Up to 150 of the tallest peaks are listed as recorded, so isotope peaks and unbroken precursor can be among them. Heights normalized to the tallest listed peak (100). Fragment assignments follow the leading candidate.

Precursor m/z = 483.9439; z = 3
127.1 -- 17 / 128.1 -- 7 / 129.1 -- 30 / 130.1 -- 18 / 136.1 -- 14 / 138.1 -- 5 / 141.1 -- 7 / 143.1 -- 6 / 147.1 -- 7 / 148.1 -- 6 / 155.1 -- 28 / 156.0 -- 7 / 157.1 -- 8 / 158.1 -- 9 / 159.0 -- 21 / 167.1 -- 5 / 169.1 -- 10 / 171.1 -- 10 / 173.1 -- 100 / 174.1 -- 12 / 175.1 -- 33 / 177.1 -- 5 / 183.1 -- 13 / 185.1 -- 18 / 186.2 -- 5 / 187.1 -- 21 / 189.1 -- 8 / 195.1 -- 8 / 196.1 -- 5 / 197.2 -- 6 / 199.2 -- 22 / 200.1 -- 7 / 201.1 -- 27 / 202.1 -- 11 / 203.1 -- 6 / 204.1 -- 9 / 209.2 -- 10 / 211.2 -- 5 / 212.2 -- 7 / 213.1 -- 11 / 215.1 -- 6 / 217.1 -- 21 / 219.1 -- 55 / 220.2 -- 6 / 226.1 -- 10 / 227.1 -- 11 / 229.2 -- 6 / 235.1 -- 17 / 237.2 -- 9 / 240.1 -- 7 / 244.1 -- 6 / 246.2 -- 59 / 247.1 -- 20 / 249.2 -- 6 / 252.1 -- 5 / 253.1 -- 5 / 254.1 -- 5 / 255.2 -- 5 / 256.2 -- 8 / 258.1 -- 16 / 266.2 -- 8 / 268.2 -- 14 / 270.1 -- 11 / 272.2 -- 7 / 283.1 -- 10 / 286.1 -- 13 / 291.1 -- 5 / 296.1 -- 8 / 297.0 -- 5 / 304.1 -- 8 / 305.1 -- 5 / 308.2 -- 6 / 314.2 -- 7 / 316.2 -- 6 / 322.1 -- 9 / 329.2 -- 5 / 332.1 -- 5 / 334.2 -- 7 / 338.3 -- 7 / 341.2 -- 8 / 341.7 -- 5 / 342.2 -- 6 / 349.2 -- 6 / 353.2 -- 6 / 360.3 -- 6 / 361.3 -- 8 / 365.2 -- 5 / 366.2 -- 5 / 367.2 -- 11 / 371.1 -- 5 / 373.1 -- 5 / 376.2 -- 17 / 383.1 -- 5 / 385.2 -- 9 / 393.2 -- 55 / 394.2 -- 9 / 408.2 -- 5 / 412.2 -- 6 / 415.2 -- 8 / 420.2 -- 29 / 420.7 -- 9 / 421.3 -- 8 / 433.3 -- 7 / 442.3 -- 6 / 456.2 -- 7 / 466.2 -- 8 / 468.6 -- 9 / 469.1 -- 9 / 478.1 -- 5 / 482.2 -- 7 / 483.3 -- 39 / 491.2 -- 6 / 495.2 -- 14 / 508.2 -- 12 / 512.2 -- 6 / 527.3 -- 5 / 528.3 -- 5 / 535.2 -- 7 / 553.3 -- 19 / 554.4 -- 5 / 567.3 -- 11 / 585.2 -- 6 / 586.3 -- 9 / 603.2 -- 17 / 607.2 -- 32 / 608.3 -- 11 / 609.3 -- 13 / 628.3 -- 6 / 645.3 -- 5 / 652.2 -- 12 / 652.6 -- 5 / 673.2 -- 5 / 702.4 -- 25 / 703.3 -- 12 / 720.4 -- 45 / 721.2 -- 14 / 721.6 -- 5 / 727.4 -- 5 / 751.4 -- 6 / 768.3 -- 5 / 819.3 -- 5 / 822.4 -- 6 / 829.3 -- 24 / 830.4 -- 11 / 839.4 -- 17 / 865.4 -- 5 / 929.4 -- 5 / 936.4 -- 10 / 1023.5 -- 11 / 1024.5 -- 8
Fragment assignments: 158.1 y(1)-NH3; 173.1 a(2); 175.1 y(1); 183.1 b(2)-H2O; 201.1 b(2); 246.2 y(2); 314.2 b(3); 361.3 y(3); 420.2 y(7)++; 586.3 y(5)-NH3; 603.2 y(5); 702.4 y(6); 703.3 y(6) isotope; 936.4 y(8); 1023.5 y(9); 1024.5 y(9) isotope
Peptide: TVLISPHVNKDAR [high]
Elemental formula: C63H108N20O19
Monoisotopic mass: 1448.8100 Da
Error: -0.1 ppm
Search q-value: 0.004
Protein: Small ribosomal subunit protein uS10 (rpsJ, P0A7R7)
Location: 50-62
Species: Escherichia coli
Precursor neutral mass: 1448.810 Da
Specificity: one end was not made by the enzyme
Order not fixed by the main ion series: T1-V2, N9-K10

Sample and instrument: Sample source (organism): Escherichia coli. The sample: material: cells. The enzyme used for digestion was trypsin. Acquired on Orbitrap Fusion Lumos. Expect fragment mass errors of up to 0.5 m/z.